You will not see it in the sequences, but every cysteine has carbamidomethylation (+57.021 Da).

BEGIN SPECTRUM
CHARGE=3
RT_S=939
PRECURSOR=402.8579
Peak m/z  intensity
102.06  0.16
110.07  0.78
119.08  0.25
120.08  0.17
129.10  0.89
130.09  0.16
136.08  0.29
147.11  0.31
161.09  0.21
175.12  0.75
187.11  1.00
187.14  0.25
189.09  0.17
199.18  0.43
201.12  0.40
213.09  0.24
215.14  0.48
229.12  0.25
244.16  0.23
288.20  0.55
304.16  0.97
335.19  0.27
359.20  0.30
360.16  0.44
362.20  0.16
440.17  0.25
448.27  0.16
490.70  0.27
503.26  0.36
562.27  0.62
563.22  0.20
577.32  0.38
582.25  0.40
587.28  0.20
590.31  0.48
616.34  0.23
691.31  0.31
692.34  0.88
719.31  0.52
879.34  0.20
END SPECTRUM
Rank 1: IITCHYDQ[+0.9840]R
ID confidence: confident, 99%
Modifications: deamidation on Q8
Elemental formula: C51H79N15O17S
Mass error: +1.6 ppm
Share of listed intensity explained: 34%
Bonds covered: 6 of 8
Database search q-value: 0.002
Protein match: Mucin-like protein (LOC116296400, A0A6P8HV41)
Residues: 375-383
Order taken from the database: Y6-D7
Explained peaks: 304.16: y(2) | 110.07: Imm-H | 175.12: y(1) | 719.31: y(5) | 360.16: y(5)^2 | 199.18: a(2) | 582.25: y(4) | 136.08: Imm-Y | 490.70: y(7)^2 | 440.17: y(6)^2 | 879.34: y(6)

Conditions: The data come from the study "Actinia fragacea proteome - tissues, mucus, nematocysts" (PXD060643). The biological material was derived from Actinia fragacea. The protease here was trypsin. Spectra from Q Exactive HF.